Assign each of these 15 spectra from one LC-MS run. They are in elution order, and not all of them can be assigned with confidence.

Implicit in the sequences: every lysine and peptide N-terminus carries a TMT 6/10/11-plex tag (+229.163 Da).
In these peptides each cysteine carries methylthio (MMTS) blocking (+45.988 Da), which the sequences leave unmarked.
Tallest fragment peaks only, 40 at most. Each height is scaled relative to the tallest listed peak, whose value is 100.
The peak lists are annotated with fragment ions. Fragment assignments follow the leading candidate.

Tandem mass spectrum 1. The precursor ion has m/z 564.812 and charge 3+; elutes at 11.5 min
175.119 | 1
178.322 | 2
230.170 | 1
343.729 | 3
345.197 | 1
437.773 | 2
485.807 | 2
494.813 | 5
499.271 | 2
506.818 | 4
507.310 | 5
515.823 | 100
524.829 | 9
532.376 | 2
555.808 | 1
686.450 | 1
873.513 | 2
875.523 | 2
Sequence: no peptide assigned

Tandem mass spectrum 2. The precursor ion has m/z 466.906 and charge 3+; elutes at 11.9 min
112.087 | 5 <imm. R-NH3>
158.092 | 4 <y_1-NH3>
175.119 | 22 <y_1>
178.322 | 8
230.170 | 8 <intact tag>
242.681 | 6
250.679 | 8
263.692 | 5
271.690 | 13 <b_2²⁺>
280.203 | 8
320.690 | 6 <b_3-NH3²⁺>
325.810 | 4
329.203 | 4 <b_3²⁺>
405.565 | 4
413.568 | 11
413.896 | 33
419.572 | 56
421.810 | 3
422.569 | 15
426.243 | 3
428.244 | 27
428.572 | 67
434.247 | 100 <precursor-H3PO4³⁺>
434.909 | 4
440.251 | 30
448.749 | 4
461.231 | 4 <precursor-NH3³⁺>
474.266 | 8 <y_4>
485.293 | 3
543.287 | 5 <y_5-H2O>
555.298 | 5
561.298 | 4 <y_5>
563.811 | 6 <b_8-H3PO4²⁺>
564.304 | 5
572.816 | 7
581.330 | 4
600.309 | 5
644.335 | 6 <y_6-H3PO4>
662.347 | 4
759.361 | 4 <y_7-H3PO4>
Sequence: RRDT[+79.9663]SGLER (confidence 55%); alternatively RRDTS[+79.9663]GLER (confidence 30%)
Positional isomers that this scan does not fully resolve.

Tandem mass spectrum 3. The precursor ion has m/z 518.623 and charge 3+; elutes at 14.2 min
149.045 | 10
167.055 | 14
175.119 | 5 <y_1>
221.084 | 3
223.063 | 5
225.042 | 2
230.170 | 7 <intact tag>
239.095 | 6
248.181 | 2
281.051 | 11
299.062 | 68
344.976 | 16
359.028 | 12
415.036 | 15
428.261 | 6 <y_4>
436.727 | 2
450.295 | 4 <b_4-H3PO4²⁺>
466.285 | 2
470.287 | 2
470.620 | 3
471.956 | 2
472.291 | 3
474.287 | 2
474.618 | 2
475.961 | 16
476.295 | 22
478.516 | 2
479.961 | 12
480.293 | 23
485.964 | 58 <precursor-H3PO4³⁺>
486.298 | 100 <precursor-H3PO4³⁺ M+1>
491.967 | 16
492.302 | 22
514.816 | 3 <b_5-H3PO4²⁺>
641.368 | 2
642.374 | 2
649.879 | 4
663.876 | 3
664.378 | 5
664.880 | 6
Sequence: RKSS[+79.9663]EPVGR (confidence 35%); alternatively RKS[+79.9663]SEPVGR (confidence 35%)
Positional isomers that this scan does not fully resolve.

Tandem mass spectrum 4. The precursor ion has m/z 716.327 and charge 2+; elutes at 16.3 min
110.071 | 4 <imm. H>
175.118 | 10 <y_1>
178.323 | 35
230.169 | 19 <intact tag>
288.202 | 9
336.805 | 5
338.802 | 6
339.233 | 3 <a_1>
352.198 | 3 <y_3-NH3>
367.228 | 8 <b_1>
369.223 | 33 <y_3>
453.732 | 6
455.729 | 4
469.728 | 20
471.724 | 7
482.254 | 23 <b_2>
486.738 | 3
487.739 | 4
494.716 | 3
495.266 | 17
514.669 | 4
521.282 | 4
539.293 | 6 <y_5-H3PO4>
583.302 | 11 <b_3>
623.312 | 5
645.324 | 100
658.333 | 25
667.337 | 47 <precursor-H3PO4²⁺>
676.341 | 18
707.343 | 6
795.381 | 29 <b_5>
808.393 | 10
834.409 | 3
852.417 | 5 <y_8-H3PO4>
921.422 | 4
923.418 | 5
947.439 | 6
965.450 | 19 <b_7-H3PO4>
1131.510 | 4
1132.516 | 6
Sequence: HDTPDTS[+79.9663]PPR (confidence 80%)

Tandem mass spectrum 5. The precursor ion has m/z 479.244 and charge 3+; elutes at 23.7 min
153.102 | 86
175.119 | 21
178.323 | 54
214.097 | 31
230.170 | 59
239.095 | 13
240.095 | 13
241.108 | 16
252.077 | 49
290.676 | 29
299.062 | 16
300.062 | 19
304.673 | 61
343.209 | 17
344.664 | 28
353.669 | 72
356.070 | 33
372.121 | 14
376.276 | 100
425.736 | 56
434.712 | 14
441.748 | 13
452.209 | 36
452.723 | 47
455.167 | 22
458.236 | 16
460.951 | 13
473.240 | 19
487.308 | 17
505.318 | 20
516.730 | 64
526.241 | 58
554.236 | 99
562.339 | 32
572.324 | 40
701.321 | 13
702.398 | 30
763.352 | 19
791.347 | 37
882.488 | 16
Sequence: no reliable match

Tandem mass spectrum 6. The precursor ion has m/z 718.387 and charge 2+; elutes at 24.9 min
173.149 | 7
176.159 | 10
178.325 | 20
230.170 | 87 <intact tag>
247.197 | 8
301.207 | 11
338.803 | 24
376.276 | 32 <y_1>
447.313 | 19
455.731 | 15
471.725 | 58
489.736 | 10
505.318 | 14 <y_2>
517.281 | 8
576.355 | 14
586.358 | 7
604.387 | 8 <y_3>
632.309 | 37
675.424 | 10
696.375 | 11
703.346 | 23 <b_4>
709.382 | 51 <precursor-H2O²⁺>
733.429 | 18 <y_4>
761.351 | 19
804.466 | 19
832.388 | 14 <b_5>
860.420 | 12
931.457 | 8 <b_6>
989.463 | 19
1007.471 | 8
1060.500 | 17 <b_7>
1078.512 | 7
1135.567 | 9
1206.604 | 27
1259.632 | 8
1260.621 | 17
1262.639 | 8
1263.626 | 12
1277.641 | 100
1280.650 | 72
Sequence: EQESEVEK (confidence 55%)

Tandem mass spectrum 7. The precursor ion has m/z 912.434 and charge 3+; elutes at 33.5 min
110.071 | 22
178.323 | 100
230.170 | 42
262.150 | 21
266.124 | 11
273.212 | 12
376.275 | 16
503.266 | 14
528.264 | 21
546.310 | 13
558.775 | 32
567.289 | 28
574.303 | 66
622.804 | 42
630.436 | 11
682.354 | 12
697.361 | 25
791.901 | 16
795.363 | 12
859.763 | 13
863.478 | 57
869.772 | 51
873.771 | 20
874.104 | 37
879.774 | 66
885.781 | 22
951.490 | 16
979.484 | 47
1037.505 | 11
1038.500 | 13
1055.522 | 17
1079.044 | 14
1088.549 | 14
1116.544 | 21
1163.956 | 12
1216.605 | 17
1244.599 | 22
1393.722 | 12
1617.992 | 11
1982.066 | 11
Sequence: not identified

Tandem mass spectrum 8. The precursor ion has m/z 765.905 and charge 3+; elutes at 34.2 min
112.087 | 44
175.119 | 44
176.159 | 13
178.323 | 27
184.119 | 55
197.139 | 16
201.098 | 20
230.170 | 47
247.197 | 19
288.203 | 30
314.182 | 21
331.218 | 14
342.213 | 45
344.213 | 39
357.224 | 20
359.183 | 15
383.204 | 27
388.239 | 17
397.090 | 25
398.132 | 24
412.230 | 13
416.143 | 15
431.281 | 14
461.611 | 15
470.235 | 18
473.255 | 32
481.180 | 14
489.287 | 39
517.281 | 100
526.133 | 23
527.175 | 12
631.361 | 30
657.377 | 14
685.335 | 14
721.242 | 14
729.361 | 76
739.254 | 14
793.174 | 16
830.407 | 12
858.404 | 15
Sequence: not identified

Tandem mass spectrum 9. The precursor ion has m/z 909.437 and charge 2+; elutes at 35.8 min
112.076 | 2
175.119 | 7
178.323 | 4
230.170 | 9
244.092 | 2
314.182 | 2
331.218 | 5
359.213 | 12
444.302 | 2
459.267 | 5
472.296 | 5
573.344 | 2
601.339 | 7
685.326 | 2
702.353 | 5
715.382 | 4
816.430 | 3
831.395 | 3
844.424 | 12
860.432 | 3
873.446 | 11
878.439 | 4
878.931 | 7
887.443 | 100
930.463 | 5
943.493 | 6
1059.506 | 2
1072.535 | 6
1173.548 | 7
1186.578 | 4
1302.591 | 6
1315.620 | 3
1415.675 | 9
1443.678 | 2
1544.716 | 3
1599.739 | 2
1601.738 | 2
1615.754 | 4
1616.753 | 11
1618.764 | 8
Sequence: not identified
Part of the spectrum fits: ELENEVENEQK [z=2] - b_2 472.296, b_3 601.339, b_4 715.382, b_5 844.424, b_6 943.493, b_7 1072.535, b_8 1186.578, b_9 1315.620, b_10 1443.678

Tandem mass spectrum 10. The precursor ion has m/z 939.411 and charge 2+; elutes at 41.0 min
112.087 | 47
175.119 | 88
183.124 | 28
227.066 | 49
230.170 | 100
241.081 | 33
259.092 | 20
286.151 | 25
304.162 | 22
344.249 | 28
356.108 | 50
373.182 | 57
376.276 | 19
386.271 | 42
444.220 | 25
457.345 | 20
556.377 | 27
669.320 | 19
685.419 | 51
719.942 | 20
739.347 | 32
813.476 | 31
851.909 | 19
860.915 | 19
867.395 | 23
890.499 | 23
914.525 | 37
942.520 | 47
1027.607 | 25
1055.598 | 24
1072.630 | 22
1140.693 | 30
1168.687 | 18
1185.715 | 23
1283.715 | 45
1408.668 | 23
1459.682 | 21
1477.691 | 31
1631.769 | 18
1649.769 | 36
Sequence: no peptide assigned

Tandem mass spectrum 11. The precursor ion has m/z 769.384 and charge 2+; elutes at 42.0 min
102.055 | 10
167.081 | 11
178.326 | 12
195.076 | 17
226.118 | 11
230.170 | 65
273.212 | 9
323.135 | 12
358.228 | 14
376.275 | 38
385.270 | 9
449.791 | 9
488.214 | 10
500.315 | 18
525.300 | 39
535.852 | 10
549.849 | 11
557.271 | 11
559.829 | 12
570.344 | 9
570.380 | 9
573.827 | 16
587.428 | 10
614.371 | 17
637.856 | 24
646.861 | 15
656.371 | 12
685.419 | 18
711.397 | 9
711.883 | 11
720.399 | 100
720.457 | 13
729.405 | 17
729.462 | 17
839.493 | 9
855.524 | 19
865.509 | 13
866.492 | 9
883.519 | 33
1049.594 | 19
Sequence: no peptide assigned

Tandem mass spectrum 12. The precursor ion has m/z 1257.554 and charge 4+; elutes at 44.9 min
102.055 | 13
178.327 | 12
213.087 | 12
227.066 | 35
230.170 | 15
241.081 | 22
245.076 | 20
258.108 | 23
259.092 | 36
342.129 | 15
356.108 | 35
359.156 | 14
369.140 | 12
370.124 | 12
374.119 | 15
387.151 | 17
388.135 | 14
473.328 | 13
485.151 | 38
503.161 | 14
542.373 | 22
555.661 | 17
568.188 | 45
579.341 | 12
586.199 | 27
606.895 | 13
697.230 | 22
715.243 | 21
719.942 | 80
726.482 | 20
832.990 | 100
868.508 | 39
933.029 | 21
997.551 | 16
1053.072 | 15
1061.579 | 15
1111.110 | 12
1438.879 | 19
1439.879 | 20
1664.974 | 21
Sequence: unidentified

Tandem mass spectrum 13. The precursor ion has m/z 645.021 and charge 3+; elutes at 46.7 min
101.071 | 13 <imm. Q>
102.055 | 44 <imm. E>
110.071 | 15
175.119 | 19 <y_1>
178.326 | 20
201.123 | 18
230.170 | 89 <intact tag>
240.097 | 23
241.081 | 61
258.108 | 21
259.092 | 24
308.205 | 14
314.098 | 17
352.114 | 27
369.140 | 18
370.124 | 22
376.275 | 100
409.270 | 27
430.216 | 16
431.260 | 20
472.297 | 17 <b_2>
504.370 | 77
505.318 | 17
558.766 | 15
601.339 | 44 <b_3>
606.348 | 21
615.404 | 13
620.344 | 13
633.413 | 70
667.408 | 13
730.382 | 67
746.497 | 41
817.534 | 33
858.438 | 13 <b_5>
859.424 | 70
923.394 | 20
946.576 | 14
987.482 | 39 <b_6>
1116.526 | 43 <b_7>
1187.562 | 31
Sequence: ELEQEEEERKR (confidence 55%)

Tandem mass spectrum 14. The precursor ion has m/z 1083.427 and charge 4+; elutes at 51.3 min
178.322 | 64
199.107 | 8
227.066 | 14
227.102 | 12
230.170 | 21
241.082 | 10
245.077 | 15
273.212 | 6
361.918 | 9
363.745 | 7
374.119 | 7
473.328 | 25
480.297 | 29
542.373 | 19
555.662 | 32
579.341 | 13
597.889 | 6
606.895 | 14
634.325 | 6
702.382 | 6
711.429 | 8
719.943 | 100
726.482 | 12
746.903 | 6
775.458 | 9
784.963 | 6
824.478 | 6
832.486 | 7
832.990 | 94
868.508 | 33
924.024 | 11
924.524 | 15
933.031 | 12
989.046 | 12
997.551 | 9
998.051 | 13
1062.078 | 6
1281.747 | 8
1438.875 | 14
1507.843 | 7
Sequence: not identified

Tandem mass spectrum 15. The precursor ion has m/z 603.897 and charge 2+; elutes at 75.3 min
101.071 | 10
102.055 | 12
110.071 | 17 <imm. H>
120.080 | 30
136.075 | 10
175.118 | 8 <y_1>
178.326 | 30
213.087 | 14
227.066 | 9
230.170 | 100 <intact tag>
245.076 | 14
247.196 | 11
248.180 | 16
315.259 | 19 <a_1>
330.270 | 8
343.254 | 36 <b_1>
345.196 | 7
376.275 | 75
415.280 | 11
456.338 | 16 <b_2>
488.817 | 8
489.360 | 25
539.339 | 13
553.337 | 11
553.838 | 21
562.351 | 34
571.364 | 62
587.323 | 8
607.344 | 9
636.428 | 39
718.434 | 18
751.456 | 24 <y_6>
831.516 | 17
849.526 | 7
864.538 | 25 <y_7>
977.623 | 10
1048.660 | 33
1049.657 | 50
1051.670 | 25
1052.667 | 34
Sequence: ILVLHLNR (confidence 30%)

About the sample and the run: The sample was prepared from Mus musculus. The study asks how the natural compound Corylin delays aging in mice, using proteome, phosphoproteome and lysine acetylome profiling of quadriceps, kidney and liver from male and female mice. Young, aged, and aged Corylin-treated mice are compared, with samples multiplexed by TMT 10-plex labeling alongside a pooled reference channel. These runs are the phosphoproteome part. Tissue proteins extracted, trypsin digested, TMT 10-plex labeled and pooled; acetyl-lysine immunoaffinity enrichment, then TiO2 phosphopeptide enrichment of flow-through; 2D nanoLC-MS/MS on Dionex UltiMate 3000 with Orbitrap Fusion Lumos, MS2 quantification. Sample details: strain: C57BL/6J; material: quadriceps muscle; extract: TiO2 phosphopeptide enrichment (acetyl-lysine flow-through); sex: female; mixed groups: young, aged, aged + Corylin, pooled reference. The proteins had been digested by trypsin. MS used: Orbitrap Fusion Lumos.